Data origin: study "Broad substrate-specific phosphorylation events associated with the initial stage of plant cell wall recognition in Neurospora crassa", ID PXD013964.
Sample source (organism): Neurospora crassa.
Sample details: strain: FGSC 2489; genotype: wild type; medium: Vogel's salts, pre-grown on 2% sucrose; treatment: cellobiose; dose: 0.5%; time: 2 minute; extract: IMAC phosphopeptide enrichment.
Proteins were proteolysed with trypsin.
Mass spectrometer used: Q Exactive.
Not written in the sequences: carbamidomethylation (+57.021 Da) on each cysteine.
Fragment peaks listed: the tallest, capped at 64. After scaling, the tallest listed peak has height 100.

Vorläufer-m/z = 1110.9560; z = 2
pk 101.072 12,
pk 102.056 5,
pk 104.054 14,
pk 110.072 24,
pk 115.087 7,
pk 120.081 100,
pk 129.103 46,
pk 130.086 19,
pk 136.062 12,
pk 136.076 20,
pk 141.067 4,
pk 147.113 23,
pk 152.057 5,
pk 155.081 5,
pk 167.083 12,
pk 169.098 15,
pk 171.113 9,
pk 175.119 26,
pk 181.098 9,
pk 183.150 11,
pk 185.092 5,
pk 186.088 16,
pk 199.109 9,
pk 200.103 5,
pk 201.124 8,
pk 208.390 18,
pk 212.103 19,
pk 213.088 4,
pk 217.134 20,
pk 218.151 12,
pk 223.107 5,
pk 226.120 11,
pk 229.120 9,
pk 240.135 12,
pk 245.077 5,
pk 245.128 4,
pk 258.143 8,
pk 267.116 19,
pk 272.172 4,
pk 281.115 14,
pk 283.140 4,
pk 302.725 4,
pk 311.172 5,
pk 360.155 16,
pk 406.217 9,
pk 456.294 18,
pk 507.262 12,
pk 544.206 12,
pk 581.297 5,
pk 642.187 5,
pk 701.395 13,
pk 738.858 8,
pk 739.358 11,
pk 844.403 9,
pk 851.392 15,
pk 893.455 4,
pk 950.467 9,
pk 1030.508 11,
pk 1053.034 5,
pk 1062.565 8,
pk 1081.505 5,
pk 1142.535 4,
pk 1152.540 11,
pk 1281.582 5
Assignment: ANPFDS[Phospho]DIEAMVTNETCVK
Assignment confidence: 0.90
Runners-up: -
Molecular formula: C89H142N23O37PS2
Theoretical neutral mass: 2219.9116 Da
Precursor mass error: -6.4 ppm
Matched intensity: 39%
Taxon: Neurospora crassa
Neutral mass: 2219.897 Da
Order not shown by the fragments: A1-N2, F4-I8, T13-E15, C17-V18
Fragment assignments: 102.06 -> Imm-E, 104.05 -> Imm-M, 120.08 -> Imm-F, 129.10 -> y1-H2O, 130.09 -> y1-NH3, 147.11 -> y1, 186.09 -> b2, 283.14 -> b3, 360.16 -> internal PFD, 406.22 -> y3, 507.26 -> y4, 851.39 -> y7, 950.47 -> y8, 1081.51 -> y9, 1152.54 -> y10, 1281.58 -> y11